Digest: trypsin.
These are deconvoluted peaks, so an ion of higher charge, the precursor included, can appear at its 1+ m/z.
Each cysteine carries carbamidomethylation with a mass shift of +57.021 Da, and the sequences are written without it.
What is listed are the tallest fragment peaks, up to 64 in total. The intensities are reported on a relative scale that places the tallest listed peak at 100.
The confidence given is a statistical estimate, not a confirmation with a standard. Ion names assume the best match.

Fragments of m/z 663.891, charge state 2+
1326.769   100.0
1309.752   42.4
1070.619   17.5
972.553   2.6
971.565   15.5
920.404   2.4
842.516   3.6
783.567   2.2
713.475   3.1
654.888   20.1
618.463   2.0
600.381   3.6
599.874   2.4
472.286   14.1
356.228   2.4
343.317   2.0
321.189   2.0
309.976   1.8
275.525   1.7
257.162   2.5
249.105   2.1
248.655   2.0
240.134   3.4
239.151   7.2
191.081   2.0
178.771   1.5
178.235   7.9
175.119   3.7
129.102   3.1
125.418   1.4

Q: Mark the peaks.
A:
175.119  y1
239.151  b2-H2O
240.134  b2-NH3
257.162  b2
356.228  b3
472.286  y4
600.381  y5
654.888  precursor-H2O(2+)
713.475  y6
842.516  y7
1070.619  y9
1326.769  precursor

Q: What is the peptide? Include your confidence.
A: QKVEELKPSLR
Confidence in the match: 99%

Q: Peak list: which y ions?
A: y1, y4, y5, y6, y7 and y9.

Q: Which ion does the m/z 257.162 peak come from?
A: m/z 257.162 = b2; the first 2 residues (QK), charge 1+.

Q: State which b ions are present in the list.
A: b2 and b3.

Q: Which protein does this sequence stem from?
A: Signal recognition particle subunit SRP68 (LOC118264235, A0A2H1WXZ3, Spodoptera frugiperda), residues 211 to 221 (other genes whose proteins hold it: 1).